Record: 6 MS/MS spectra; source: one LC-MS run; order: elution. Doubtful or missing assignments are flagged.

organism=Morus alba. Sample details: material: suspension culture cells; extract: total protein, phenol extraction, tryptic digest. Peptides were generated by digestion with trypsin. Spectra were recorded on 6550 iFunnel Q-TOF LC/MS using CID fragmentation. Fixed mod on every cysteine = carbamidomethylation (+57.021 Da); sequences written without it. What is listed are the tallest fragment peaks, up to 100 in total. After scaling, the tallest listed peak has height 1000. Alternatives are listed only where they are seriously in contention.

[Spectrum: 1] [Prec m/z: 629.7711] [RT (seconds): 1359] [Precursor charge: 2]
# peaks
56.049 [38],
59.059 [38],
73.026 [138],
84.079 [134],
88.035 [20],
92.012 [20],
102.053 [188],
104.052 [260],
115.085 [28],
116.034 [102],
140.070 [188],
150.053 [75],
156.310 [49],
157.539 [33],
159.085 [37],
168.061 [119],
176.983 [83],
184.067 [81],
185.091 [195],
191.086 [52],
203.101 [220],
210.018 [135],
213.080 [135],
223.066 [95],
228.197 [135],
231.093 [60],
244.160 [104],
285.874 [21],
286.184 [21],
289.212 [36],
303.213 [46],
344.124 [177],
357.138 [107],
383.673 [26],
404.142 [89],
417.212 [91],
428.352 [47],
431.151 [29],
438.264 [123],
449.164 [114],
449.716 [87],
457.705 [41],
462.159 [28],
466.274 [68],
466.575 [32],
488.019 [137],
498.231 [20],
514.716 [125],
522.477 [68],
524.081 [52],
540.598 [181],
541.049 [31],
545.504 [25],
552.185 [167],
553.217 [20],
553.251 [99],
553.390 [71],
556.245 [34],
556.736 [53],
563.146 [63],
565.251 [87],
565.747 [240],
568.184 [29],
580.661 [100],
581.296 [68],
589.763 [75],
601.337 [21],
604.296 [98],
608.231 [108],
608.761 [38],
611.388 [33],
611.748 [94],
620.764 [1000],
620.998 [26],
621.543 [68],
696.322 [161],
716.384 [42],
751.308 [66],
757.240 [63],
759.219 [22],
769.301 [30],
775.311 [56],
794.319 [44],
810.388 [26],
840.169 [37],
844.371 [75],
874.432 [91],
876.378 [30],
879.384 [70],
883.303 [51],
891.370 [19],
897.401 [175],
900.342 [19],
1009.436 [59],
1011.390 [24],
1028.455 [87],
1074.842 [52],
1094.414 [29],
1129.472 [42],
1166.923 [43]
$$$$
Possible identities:
* ETMSNDDYRK, 99%
Matched intensity: 38%
Specificity: one end was not made by the enzyme
Order not fixed by the main ion series: R9-K10
Fragment matches:
84.079 → Imm-K-NH3
102.053 → a1
104.052 → Imm-M
203.101 → a2
231.093 → b2
286.184 → y2-NH3
303.213 → y2
344.124 → b3-H2O
431.151 → b4-H2O
449.164 → b4
466.274 → y3
514.716 → y8++
556.245 → y9-H2O++
556.736 → y9-NH3++
565.251 → y9++
581.296 → y4
620.764 → p-H2O++
696.322 → y5
810.388 → y6
879.384 → y7-H2O
897.401 → y7
1028.455 → y8
1094.414 → b9-H2O
1129.472 → y9

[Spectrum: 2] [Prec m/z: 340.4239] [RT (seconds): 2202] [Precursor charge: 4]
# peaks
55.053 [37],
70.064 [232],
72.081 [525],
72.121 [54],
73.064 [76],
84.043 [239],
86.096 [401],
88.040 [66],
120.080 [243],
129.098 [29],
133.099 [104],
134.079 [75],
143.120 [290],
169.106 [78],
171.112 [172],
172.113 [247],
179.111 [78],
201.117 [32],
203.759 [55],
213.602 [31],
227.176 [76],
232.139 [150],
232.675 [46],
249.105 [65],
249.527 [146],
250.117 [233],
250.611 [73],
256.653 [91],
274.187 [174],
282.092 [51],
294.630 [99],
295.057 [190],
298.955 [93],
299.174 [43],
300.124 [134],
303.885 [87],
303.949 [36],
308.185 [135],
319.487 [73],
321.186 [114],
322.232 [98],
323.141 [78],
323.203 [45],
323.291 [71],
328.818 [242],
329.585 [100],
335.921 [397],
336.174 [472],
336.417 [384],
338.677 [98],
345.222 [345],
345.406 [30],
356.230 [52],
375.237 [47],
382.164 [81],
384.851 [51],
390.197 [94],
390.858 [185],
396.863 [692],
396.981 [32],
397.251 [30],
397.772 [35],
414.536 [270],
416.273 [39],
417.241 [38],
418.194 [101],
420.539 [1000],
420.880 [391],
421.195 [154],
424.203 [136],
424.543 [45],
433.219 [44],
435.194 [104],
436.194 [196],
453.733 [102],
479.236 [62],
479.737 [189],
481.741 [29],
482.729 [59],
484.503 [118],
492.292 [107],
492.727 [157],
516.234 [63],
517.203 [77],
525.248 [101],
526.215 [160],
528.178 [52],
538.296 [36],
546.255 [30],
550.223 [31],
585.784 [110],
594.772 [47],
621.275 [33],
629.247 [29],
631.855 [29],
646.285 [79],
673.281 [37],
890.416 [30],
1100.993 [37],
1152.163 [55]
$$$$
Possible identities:
* VAPEVIAEHTVR with a calcium ion in place of two protons (+37.947 Da); the site is not settled, 90%
Fragment matches:
70.064 → Imm-P
72.081 → Imm-V
84.043 → Imm-E-H2O
86.096 → Imm-L/I
143.120 → a2
171.112 → b2
256.653 → y4++
274.187 → y2
335.921 → p-H2O++++
336.174 → p-H2O++++ M+1
375.237 → y3
396.863 → y10+++
420.539 → y11+++
481.741 → y8++
492.727 → b9++
546.255 → y9++
585.784 → y10-H2O++

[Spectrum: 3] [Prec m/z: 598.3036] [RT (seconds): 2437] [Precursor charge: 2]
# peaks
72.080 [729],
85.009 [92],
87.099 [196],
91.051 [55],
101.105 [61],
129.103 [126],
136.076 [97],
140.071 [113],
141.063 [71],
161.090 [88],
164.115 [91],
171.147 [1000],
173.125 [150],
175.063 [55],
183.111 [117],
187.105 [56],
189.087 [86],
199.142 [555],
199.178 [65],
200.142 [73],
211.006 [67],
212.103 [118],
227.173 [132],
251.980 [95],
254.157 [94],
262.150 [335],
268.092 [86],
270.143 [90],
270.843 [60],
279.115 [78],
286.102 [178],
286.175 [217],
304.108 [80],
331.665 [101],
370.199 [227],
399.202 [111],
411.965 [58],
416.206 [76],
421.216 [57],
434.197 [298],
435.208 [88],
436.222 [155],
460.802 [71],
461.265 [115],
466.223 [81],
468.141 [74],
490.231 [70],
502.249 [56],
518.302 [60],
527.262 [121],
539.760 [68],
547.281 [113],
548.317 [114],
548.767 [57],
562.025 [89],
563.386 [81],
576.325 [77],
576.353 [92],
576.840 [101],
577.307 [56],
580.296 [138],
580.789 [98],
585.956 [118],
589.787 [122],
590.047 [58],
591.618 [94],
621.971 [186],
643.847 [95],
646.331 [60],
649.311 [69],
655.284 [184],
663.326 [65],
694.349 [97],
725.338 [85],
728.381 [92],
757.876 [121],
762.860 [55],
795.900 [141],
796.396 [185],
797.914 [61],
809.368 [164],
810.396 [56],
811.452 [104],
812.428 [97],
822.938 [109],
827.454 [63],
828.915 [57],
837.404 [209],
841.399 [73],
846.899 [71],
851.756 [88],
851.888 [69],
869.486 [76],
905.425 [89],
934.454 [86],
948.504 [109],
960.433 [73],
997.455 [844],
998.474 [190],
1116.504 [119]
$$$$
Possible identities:
* VVSTDFIGDSR, 50%
* VVSTDFLGDSR, 50%
Fragment matches, taking the likeliest candidate:
72.080 → Imm-V
171.147 → a2
199.142 → b2
262.150 → y2
286.175 → b3
434.197 → y4
490.231 → y9-H2O++
502.249 → b5
539.760 → y10-H2O++
547.281 → y5
548.767 → y10++
589.787 → p-NH3++
649.311 → b6
694.349 → y6
809.368 → y7
934.454 → b9
997.455 → y9

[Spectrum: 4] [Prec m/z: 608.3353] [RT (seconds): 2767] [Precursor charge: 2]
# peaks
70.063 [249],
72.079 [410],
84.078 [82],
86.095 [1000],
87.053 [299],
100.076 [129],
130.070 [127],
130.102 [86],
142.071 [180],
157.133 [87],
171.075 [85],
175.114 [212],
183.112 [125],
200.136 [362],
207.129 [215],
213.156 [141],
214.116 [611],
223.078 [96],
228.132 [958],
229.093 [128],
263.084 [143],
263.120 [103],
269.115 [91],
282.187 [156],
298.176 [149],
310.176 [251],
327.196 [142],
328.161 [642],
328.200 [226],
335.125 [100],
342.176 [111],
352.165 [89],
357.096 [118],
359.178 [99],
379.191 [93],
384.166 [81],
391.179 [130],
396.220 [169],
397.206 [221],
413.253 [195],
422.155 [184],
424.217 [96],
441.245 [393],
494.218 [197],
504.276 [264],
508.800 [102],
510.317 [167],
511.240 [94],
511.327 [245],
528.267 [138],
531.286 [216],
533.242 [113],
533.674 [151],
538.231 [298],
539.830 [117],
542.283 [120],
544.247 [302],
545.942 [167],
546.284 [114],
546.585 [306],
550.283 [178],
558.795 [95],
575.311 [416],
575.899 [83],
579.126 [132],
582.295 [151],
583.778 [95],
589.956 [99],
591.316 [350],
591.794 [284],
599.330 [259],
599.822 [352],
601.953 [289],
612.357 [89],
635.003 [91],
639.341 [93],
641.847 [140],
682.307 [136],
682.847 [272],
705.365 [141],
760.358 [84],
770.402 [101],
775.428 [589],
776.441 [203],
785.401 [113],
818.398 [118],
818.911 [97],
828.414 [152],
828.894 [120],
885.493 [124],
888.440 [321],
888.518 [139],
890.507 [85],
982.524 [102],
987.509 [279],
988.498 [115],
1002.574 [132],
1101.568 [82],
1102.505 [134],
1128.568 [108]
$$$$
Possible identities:
* VNNISLAVSE[Methyl]R, 85%
Matched intensity: 28%
Order not fixed by the main ion series: S5-L6, V8-R11
Fragment matches:
72.079 → Imm-V
86.095 → Imm-L/I
214.116 → b2
328.161 → b3
342.176 → internal-NNI
424.217 → b4-NH3
441.245 → b4
504.276 → y4
550.283 → y10-NH3++
558.795 → y10++
575.311 → y5
599.330 → p-H2O++
599.822 → p-NH3++
775.428 → y7
888.518 → y8

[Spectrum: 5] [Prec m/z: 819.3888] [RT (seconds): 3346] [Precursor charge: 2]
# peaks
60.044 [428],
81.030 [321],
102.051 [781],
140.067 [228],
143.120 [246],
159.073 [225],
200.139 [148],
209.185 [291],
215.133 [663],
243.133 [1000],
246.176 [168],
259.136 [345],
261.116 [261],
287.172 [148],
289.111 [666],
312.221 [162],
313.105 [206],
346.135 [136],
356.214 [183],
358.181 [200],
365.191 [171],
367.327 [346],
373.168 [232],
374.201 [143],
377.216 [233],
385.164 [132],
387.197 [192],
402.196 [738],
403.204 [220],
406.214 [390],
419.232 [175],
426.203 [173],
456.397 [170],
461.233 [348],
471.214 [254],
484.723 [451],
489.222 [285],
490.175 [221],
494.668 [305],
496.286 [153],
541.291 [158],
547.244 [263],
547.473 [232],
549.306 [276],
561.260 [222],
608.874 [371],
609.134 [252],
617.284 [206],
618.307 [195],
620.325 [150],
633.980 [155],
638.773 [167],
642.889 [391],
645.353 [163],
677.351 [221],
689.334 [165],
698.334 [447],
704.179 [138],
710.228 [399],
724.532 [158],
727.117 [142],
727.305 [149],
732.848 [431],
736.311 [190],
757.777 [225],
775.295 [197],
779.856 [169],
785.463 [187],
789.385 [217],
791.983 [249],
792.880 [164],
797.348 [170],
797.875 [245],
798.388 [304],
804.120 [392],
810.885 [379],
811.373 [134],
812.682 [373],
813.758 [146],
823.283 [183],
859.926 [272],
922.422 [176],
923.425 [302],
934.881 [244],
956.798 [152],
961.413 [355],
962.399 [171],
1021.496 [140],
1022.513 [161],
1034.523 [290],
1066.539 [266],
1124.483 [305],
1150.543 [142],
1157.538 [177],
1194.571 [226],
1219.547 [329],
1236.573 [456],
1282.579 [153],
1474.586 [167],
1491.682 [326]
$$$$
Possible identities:
* SSGGLSDDEIEK[Carbamyl]MVK, 70%
* SSGGLSDDEIEKMVK[Carbamyl], 20%
Fragment matches, taking the likeliest candidate:
60.044 → a1
246.176 → y2
261.116 → a4
289.111 → b4
374.201 → a5
377.216 → y3
402.196 → b5
461.233 → a6
471.214 → b6-H2O
489.222 → b6
677.351 → y5
810.885 → p-NH3++
961.413 → b10
1034.523 → y8
1219.547 → y10-NH3
1236.573 → y10
1491.682 → b14

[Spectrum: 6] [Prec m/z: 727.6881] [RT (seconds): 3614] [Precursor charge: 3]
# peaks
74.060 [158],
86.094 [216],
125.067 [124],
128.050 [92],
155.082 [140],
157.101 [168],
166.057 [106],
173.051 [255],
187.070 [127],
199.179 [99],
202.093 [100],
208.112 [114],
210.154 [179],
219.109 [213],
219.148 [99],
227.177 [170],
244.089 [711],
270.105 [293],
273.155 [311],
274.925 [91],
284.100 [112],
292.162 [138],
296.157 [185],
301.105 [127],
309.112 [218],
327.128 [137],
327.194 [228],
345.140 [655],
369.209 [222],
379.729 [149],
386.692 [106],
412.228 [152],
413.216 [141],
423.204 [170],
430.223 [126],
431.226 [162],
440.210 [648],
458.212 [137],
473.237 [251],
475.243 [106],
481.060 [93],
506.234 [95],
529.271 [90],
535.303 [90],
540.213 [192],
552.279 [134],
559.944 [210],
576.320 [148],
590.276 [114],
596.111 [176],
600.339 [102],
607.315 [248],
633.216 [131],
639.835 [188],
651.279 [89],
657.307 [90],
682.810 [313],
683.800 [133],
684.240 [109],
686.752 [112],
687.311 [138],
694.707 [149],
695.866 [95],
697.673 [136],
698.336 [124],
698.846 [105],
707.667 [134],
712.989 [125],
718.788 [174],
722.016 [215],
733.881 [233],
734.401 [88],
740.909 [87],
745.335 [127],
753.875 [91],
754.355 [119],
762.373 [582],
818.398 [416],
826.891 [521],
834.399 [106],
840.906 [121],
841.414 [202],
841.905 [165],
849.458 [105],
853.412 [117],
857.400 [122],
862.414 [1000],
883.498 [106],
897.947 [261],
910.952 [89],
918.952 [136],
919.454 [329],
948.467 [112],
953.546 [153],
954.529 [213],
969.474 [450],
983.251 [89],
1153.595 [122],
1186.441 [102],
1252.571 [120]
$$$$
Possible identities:
* GDATLAEGAAESLHVK[Carbamyl]DYKY, 30%
Fragment matches:
74.060 → Imm-T
86.094 → Imm-L/I
244.089 → b3
292.162 → y2-H2O
327.128 → b4-H2O
345.140 → b4
440.210 → b5-H2O
473.237 → y3
529.271 → b6
698.336 → y11++
722.016 → p-NH3+++
733.881 → y12++
753.875 → y13-NH3++
762.373 → y13++
818.398 → y14-NH3++
826.891 → y14++
841.414 → y6-NH3
853.412 → y15-H2O++
857.400 → b10
862.414 → y15++
918.952 → y16++
969.474 → y17++